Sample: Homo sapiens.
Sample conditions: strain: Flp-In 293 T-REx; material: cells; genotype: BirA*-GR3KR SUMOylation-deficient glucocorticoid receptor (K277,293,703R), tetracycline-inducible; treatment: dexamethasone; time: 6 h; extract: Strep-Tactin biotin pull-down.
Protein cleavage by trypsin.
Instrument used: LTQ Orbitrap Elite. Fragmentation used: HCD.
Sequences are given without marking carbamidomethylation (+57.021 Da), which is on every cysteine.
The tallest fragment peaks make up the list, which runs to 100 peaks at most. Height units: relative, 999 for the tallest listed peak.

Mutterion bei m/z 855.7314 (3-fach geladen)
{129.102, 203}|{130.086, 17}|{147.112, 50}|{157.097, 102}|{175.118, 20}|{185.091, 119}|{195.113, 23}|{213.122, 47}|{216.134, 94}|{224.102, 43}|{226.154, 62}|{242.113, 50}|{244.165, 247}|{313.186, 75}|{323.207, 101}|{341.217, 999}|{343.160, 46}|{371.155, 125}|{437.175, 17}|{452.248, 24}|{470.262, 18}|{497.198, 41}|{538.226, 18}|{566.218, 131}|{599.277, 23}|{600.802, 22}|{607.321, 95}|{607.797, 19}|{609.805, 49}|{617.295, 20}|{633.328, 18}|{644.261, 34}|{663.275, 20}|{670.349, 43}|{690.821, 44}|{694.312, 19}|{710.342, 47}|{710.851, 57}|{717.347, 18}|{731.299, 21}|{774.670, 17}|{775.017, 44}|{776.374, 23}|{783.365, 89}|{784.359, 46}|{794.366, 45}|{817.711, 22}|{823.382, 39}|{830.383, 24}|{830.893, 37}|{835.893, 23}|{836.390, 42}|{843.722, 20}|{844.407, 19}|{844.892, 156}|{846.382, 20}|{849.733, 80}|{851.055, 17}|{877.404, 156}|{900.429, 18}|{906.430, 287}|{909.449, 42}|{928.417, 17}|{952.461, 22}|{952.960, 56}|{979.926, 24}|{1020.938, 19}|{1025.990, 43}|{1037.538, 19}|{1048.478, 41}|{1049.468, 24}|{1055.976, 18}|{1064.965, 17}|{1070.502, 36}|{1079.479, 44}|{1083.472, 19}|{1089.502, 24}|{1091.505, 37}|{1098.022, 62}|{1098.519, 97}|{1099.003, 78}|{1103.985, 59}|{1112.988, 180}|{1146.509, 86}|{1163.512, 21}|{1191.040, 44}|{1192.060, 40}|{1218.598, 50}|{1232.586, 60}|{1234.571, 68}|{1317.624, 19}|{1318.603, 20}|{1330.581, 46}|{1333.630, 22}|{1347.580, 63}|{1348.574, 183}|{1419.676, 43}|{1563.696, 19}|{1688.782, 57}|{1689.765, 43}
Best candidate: PSGEGSFSKPGDGGSPSKPSDHEPPK
P(correct): 99%
Modified residues: none | Chemical formula: C109H165N31O41 | Theoretical neutral mass: 2564.1779 Da | Error: -2.2 ppm | Intensity explained: 75% | Bonds covered: 15 of 25 | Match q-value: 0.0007 | Source protein: Insulin receptor substrate 4 (IRS4, O14654) | Position in protein: 858-883 | Precursor neutral mass: 2564.172 Da
Marked peaks: 129.102: y1-H2O; 130.086: y1-NH3; 147.112: y1; 157.097: a2; 185.091: b2; 195.113: internal PP; 216.134: internal SK; 224.102: b3-H2O; 226.154: y2-H2O; 242.113: b3; 244.165: y2; 313.186: internal SKP; 323.207: y3-H2O; 341.217: y3; 343.160: a4; 371.155: b4; 437.175: internal PSDH; 452.248: y4-H2O; 470.262: y4; 497.198: b6-H2O; 566.218: internal PSDHE; 600.802: y11-H2O²⁺; 607.321: y5; 609.805: y11²⁺; 644.261: b7-H2O; 663.275: internal PSDHEP; 710.342: y14²⁺; 731.299: b8-H2O; 794.366: y24³⁺; 823.382: y25³⁺; 830.383: b18²⁺; 835.893: y17-H2O²⁺; 836.390: y17-NH3²⁺; 844.892: y17²⁺; 849.733: precursor-H2O³⁺; 877.404: b9; 900.429: y18-NH3²⁺; 906.430: y8; 952.461: y19²⁺; 979.926: b21²⁺; 1025.990: y20²⁺; 1048.478: b22²⁺; 1089.502: y22-NH3²⁺; 1098.022: y22²⁺; 1098.519: y22²⁺ M+1; 1103.985: b23-H2O²⁺; 1112.988: b23²⁺; 1146.509: b12; 1191.040: y24²⁺; 1218.598: y11; 1234.571: y25²⁺; 1347.580: b15; 1419.676: y14; 1688.782: y17